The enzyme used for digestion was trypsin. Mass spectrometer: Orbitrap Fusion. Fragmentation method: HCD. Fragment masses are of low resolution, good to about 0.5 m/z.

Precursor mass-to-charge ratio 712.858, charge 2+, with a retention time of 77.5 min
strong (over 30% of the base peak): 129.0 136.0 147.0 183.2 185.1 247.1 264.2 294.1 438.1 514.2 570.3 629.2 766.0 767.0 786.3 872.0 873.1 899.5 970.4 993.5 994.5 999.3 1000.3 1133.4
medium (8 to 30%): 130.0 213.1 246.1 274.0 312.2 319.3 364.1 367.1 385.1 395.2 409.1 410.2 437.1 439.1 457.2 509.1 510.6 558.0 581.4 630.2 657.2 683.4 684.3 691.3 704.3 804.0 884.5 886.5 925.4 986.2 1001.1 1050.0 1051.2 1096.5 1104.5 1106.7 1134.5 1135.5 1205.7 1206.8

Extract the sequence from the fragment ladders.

Converting the precursor at m/z 712.858 (2+) to neutral mass gives 1423.701 Da.

Stepping through the y ions from the C-terminus, beginning from water plus a proton (19.018):
y1 147.0: +128.0 = K/Q
y2 294.1: +147.1 = F
y3 457.2: +163.1 = Y
y5 657.2: +200.0 = tentatively A + E, or C + P, or L/I + S, or T + V, order unknown
y6 786.3: +129.1 = E
y7 899.5: +113.2 = L/I
y8 970.4: +70.9 = A
y9 1133.4: +163.0 = Y
MH+ exceeds the last y ion by 291.3, corresponding to tentatively K/Q + Y, order unknown

From these steps alone: <gap 291.3>YALE<gap 200.0>YF(K/Q). Each L may be isoleucine.

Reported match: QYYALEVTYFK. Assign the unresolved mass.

QY accounts for the 291.3 gap (calc. 291.122).
VT accounts for the 200.0 gap (calc. 200.116).
Calculated mass 1423.702 Da; observed 1423.701 Da.

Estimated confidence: firm, 99%
Identified fragments: 136.0 Imm-Y, 129.0 y1-H2O, 786.3 y6, 438.1 b3-NH3, 970.4 y8, 294.1 y2, 1133.4 y9, 899.5 y7, 147.0 y1, 1134.5 y9 M+1, 457.2 y3, 437.1 b3-H2O, 509.1 b4-NH3, 274.0 b2-H2O, 657.2 y5